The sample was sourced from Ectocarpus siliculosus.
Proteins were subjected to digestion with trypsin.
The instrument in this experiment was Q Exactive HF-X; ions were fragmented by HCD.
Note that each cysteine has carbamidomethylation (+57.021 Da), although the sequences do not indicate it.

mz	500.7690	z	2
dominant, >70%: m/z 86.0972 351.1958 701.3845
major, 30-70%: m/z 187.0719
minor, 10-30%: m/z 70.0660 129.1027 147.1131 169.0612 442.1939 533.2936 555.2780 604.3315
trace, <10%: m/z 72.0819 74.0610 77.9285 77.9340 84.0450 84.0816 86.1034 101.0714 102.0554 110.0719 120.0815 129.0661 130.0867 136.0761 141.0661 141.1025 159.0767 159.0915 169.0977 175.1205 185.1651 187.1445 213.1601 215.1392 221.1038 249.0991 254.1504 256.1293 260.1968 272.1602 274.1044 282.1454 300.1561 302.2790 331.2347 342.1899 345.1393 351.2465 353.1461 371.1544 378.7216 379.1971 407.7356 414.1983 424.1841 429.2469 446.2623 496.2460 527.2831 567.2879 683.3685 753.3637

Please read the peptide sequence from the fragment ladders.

From precursor m/z 500.7690 and charge 2+, the neutral mass comes to 999.523 Da.

From the C-terminus, the y series, with water plus one proton (19.018) as its origin:
y1 147.1131: +128.0953 = K
y2 260.1968: +113.0837 = L/I
y3 331.2347: +71.0379 = A
y4 446.2623: +115.0276 = D
y5 533.2936: +87.0313 = S
y6 604.3315: +71.0379 = A
y7 701.3845: +97.0530 = P
Delta mass, final y ion to intact peptide (MH+): 299.15 = a gap that fits L/I + W (order open)

b-ion series, N-terminus onward, starting at 1.007 (a proton):
b ion 187.0719: +186.0646 = a gap that fits W, or A + D, or E + G (order open)
b ion 300.1561: +113.0842 = L/I
b ion 555.2780: +255.1219 = a stretch that the mass alone does not identify

Combined: <186.0646>LPASDALK. These steps give only the mass of each gap. I and L are not distinguished.

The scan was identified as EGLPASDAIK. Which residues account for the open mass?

- EG: calculated 186.064, observed 186.0646
The whole peptide comes to 999.524 Da, against 999.523 measured.

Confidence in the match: very strong
Marked peaks:
147.1131  y1
260.1968  y2
331.2347  y3
446.2623  y4
533.2936  y5
604.3315  y6
701.3845  y7
351.1958  y7^2
407.7356  y8^2
187.0719  b2
300.1561  b3
555.2780  b6
129.1027  y1-H2O
130.0867  y1-NH3
683.3685  y7-H2O
342.1899  y7-H2O^2
169.0612  b2-H2O
282.1454  b3-H2O
379.1971  b4-H2O
102.0554  a1
159.0767  a2
272.1602  a3
527.2831  a6
141.1025  int. PA-CO
169.0977  int. PA
256.1293  int. PAS
274.1044  int. ASD
345.1393  int. ASDA
371.1544  int. PASD
442.1939  int. PASDA
70.0660  immonium P
84.0450  immonium E-H2O
84.0816  immonium K-NH3
86.0972  immonium L/I